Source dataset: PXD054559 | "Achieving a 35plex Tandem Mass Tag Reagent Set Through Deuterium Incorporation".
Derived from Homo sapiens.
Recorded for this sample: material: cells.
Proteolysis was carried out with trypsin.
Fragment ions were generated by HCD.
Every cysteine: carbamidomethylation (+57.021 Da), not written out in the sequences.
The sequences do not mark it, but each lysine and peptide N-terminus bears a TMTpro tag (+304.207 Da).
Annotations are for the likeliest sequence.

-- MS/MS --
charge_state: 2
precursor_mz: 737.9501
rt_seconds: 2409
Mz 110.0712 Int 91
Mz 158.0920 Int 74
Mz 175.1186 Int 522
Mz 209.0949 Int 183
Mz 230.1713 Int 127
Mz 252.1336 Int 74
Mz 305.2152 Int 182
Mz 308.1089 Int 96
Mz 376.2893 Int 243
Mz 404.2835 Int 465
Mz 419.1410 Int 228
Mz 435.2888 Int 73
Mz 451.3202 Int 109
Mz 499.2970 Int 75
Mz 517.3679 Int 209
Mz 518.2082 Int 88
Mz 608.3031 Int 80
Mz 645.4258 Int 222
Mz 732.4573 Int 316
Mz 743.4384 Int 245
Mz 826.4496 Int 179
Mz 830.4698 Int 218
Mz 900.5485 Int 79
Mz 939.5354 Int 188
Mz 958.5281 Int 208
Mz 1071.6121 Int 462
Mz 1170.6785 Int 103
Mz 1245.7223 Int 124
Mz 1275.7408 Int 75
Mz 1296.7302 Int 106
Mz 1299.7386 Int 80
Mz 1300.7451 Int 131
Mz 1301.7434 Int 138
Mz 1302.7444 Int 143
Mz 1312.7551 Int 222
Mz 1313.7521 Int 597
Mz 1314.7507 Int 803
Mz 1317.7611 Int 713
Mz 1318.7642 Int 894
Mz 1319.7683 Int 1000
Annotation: 175.1186 y1+ | 743.4384 y7+ | 830.4698 y8+ | 958.5281 y9+ | 1071.6121 y10+ | 404.2835 b1+ | 517.3679 b2+ | 645.4258 b3+ | 732.4573 b4+ | 900.5485 b6+ | 158.0920 y1-NH3+ | 376.2893 a1+ | 305.2152 whole tag
Proposed peptide: VLQSPATTVVR
Match probability: 0.99
Theoretical neutral mass: 1473.8840 Da; Error: +1.1 ppm; Explained intensity: 34%; Taxon: Homo sapiens; Stretches of unproven order: P5-A6, T7-V10